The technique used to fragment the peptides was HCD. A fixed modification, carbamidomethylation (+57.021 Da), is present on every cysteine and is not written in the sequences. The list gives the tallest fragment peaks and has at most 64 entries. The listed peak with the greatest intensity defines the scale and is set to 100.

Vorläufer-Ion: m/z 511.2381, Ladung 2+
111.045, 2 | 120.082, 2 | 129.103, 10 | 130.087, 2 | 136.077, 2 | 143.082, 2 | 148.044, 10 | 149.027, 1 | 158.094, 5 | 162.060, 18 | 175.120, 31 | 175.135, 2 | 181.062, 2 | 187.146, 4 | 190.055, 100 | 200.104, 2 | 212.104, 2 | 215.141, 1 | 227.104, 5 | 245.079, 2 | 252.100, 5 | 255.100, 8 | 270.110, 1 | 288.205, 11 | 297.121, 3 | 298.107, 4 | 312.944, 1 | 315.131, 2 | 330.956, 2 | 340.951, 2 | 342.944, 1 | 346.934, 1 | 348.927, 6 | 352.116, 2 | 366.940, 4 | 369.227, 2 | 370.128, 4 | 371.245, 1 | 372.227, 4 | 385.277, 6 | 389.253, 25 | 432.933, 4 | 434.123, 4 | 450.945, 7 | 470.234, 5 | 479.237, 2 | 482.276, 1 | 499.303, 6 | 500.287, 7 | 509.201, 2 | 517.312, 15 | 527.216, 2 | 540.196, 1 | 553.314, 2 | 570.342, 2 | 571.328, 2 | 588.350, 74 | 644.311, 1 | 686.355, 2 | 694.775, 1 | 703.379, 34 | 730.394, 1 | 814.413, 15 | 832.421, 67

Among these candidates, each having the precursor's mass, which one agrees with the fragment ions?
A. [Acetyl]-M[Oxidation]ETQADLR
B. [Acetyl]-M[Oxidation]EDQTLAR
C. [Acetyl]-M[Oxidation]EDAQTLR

The answer is C, [Acetyl]-M[Oxidation]EDAQTLR. The counts of b and y ions that match are 5 for A, 6 for B and 9 for C.

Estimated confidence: very strong
Peaks accounted for:
m/z 175.12: y1
m/z 288.21: y2
m/z 389.25: y3
m/z 517.31: y4
m/z 588.35: y5
m/z 703.38: y6
m/z 832.42: y7
m/z 190.06: b1
m/z 434.12: b3
m/z 158.09: y1-NH3
m/z 371.25: y3-H2O
m/z 372.23: y3-NH3
m/z 499.30: y4-H2O
m/z 500.29: y4-NH3
m/z 570.34: y5-H2O
m/z 571.33: y5-NH3
m/z 686.36: y6-NH3
m/z 814.41: y7-H2O
m/z 255.10: b2-CH4SO
m/z 370.13: b3-CH4SO
m/z 162.06: a1
m/z 479.24: prec-CH4SO++
m/z 187.15: internal-TL-CO
m/z 200.10: internal-AQ
m/z 215.14: internal-TL
m/z 245.08: internal-ED
m/z 315.13: internal-DAQ